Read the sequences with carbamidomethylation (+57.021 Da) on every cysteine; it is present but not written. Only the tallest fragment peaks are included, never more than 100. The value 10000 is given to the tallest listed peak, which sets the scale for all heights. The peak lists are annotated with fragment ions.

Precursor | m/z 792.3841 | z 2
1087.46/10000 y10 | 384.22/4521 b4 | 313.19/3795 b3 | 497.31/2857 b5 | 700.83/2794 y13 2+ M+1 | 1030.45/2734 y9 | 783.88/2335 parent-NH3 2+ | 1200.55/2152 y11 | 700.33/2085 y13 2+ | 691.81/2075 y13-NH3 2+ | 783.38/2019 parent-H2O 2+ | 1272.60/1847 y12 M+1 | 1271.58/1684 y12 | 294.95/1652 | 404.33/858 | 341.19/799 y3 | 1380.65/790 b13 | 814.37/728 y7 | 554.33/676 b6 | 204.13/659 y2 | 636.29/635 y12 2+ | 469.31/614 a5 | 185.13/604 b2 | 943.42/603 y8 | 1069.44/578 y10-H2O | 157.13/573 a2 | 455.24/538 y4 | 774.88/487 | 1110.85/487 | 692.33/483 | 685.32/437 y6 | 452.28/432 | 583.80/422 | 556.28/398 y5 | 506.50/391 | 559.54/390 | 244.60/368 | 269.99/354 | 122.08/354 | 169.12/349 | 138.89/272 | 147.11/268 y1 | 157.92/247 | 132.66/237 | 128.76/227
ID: ALQALGSEEETNHGK, 99%
Molecular formula: C65H106N20O26; Bond coverage: 13 of 14; Protein's organism: Homo sapiens; Neutral mass: 1582.754 Da; Residues the ladder does not order: A1-L2

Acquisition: The sample was sourced from Homo sapiens. Ions fragmented via HCD.